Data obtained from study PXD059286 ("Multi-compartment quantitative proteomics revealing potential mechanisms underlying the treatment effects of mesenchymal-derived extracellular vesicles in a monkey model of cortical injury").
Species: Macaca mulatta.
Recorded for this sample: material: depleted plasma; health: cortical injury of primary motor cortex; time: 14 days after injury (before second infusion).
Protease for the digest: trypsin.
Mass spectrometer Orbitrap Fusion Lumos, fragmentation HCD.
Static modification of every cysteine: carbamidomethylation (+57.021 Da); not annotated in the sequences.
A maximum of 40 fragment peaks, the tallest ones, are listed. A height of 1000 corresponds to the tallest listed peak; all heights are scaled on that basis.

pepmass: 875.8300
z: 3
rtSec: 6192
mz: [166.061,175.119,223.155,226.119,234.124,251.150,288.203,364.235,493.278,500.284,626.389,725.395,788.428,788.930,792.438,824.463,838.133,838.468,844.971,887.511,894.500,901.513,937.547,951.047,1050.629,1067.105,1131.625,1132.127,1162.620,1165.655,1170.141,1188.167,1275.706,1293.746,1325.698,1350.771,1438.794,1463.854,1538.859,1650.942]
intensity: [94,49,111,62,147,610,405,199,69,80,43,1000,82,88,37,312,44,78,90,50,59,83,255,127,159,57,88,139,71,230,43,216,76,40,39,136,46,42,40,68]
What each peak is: 175.12 y1; 288.20 y2; 500.28 y4; 725.40 y6; 824.46 y7; 937.55 y8; 1050.63 y9; 1165.66 y10; 1293.75 y11; 1350.77 y12; 1463.85 y13; 1067.11 y19^2+; 1131.63 y20^2+; 1188.17 y21^2+; 838.13 y22^3+; 251.15 b2; 364.24 b3; 493.28 b4; 792.44 b7; 1162.62 b10; 1275.71 b11; 788.43 b14^2+; 844.97 b15^2+; 901.51 b16^2+; 951.05 b17^2+; 887.51 b8-H2O; 223.16 a2; 226.12 int PQ; 788.93 b14^2+ isotope; 838.47 y22^3+ isotope; 1132.13 y20^2+ isotope
Candidate peptides:
1) LHLEGNKLQELGKDLLVPQPDLR, probability 99%
PTMs: none; Molecular formula: C117H197N33O35; Monoisotopic mass: 2624.4650 Da; Precursor neutral mass: 2624.468 Da